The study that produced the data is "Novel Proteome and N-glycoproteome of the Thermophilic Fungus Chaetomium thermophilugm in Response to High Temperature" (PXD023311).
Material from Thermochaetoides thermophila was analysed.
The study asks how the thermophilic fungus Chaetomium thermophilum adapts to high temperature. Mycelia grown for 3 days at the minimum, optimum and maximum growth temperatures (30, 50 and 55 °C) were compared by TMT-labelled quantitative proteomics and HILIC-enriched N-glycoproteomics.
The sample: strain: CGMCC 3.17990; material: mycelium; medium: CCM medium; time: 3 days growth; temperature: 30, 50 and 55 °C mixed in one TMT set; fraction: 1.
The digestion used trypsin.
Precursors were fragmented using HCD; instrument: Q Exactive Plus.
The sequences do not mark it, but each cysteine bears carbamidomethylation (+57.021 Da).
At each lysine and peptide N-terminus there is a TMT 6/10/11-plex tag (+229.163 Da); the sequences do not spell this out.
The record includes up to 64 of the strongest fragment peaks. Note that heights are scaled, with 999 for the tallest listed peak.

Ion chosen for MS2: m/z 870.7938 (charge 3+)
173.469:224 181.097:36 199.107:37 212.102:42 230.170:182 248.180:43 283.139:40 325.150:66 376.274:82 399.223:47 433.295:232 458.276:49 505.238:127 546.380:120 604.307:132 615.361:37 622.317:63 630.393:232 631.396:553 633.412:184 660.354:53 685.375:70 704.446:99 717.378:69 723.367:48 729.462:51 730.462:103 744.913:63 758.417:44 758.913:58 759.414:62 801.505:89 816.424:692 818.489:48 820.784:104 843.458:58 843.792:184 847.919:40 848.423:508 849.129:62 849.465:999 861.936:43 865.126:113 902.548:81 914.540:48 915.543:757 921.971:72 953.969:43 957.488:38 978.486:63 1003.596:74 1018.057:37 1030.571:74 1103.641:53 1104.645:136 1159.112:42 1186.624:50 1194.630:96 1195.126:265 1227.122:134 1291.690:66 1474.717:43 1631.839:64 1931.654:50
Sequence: AM(ox)EKEAGGAGGFDPNASIGK (near certain)
Explained intensity: 45% | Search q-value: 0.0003 | From protein: Putative heat shock protein (CTHT_0055270, G0SBY8) | Protein positions: 118-137 | Species: Chaetomium thermophilum | Measured neutral mass: 2609.360 Da
Explained peaks:
173.469 224 ?
181.097 36 ?
199.107 37 ?
212.102 42 ?
230.170 182 cleaved tag
248.180 43 ?
283.139 40 int(PNA)
325.150 66 ?
376.274 82 y1
399.223 47 ?
433.295 232 y2
458.276 49 y7^2
505.238 127 ?
546.380 120 y3
604.307 132 ?
615.361 37 int(KEAG)
622.317 63 ?
630.393 232 ?
631.396 553 ?
633.412 184 y4
660.354 53 b9^2
685.375 70 ?
704.446 99 y5
717.378 69 b11^2
723.367 48 ?
729.462 51 ?
730.462 103 ?
744.913 63 ?
758.417 44 ?
758.913 58 ?
759.414 62 ?
801.505 89 ?
816.424 692 ?
818.489 48 y6
820.784 104 ?
843.458 58 ?
843.792 184 ?
847.919 40 ?
848.423 508 b13^2
849.129 62 ?
849.465 999 precursor-64^3
861.936 43 ?
865.126 113 precursor-17^3
902.548 81 ?
914.540 48 ?
915.543 757 y7
921.971 72 ?
953.969 43 b15^2
957.488 38 ?
978.486 63 ?
1003.596 74 ?
1018.057 37 ?
1030.571 74 y8
1103.641 53 ?
1104.645 136 ?
1159.112 42 ?
1186.624 50 ?
1194.630 96 ?
1195.126 265 ?
1227.122 134 ?
1291.690 66 y11
1474.717 43 ?
1631.839 64 b13-64
1931.654 50 ?